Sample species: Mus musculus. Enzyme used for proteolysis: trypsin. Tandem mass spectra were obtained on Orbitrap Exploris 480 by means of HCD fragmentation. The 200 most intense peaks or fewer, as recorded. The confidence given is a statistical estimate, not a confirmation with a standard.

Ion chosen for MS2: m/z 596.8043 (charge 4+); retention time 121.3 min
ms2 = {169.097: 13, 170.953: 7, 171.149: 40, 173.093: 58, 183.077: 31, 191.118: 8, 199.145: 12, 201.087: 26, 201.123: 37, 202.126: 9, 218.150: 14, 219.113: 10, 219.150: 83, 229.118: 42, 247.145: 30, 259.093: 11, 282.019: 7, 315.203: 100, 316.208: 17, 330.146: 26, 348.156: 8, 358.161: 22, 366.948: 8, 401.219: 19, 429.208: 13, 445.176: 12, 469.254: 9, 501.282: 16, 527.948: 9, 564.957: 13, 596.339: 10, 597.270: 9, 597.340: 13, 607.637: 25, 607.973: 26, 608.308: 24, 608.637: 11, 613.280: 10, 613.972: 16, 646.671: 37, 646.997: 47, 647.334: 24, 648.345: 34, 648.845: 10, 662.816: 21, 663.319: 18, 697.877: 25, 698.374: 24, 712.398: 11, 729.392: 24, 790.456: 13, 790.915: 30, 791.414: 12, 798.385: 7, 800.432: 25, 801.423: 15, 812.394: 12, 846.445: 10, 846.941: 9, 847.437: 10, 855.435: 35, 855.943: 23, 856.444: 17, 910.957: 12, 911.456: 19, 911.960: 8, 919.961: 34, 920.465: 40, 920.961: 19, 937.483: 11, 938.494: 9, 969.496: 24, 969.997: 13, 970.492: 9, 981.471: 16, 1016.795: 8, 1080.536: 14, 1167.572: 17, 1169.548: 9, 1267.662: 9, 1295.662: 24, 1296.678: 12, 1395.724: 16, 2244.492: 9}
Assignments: int PA at 169.10, int VV-CO at 171.15, a2 at 173.09, b2-H2O at 183.08, int AF-CO at 191.12, int VV at 199.15, b2 at 201.09, y2-NH3 at 201.12, y2-NH3 13C at 202.13, y2 at 218.15, int AF at 219.11, int FV-CO at 219.15, int VE at 229.12, int FV at 247.15, int EE at 259.09, y3 at 315.20, y3 13C at 316.21, b3-H2O at 330.15, b3 at 348.16, int VEE at 358.16, b4-H2O at 429.21, y8^2+ at 469.25, y4 at 501.28, y16^3+ at 646.67, y11^2+ at 648.35, y11^2+ 13C at 648.85, y12^2+ at 697.88, y12^2+ 13C at 698.37, y6 at 729.39, y13^2+ at 790.92, y13^2+ 13C at 791.41, y7 at 800.43, y14-H2O^2+ at 846.45, y14-H2O^2+ 13C at 846.94, y14-H2O^2+ 13C2 at 847.44, y14^2+ at 855.44, y14^2+ 13C at 855.94, y14^2+ 13C2 at 856.44, y15-H2O^2+ at 910.96, y15-NH3^2+ at 911.46, y15-NH3^2+ 13C at 911.96, y15^2+ at 919.96, y15^2+ 13C at 920.47, y15^2+ 13C2 at 920.96, y8 at 937.48, y8 13C at 938.49, y16^2+ at 969.50, y16^2+ 13C at 970.00, y16^2+ 13C2 at 970.49, y10 at 1167.57, y11 at 1295.66
Best match: EAFVVEEWVKETHADLWPAK
Estimated confidence: 0.99
Formula: C112H162N26O32
Mass error: +1.4 ppm
Matched intensity: 71%
Bond coverage: 15 of 19
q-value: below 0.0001
Species: Mus musculus
Precursor neutral mass: 2383.188 Da